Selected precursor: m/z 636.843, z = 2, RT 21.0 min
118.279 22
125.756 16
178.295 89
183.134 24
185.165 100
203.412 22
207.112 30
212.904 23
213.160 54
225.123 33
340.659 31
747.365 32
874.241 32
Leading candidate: VLEAITAAAEER
P(correct): 0.60
Could also be: anything else 0.40
Precursor neutral mass: 1271.671 Da
Explained peaks:
118.279 22 none
125.756 16 none
178.295 89 none
183.134 24 none
185.165 100 a2
203.412 22 none
207.112 30 none
212.904 23 none
213.160 54 b2
225.123 33 none
340.659 31 none
747.365 32 y7
874.241 32 none

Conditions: Sample species: Xenopus laevis. Sample details: material: egg extract replicating chromatin; fraction: band 06. Digestion: trypsin. The mass spectrometer used for acquisition was Orbitrap Fusion Lumos.